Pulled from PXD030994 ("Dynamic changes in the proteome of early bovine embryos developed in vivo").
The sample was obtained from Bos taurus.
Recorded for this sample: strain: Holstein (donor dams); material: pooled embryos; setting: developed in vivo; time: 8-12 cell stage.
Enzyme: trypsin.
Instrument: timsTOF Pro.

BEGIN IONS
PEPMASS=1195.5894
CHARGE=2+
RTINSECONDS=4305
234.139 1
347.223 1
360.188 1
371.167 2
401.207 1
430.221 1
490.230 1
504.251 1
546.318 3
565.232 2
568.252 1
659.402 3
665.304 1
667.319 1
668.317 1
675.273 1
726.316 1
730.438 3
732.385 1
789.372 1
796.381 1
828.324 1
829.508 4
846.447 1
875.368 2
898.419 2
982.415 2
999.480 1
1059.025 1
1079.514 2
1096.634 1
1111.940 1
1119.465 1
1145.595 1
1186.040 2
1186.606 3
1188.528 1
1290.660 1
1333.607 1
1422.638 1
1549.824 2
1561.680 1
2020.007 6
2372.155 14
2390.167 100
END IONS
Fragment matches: y2 +SK 234.139, y3 +L 347.223, y5 +QA 546.318, y6 +L 659.402, y7 +A 730.438, y8 +V 829.508, y20 2020.007, b3 +QQN 371.167, b15 1561.680, y21-17^2 1059.025, b5-17 565.232, parent 2390.167
Call: QQNPNGGFSSTQDTVVALQALSK - 90%
Modified residues: none; Elemental formula: C101H164N30O37; Monoisotopic mass: 2389.1874 Da; Precursor mass error: -9.7 ppm; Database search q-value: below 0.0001; Observed mass: 2389.164 Da